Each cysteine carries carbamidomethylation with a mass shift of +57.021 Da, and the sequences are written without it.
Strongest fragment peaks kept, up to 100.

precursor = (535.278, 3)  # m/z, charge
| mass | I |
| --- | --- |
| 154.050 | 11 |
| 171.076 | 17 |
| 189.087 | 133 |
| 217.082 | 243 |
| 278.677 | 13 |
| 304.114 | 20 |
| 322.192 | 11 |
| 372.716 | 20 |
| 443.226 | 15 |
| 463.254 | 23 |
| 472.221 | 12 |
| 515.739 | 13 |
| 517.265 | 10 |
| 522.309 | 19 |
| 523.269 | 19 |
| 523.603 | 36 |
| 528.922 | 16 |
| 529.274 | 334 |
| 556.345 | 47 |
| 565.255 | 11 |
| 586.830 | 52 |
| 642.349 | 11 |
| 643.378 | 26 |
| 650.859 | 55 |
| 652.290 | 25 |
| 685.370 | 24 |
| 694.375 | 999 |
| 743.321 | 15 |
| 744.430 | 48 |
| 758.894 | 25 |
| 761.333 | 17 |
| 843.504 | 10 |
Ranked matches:
  SESQESLVTSPSKPK (confidence 99%)
Molecular formula: C67H114N18O27 | Bond coverage: 9 of 14 | Stretches of unproven order: S6-L7, P11-K15
Assignments:
189.087,a2
217.082,b2
278.677,y5^2
304.114,b3
322.192,y6^2
372.716,y7^2
463.254,y13^3
522.309,y10^2
529.274,prec-18^3
556.345,y5
586.830,y11^2
642.349,y12-17^2
643.378,y6
650.859,y12^2
685.370,y13-18^2
694.375,y13^2
743.321,b7-18
744.430,y7
758.894,y14^2
761.333,b7

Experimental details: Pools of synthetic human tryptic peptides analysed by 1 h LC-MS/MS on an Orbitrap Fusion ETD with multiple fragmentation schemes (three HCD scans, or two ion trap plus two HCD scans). Frag. method: HCD. Material: synthetic peptides.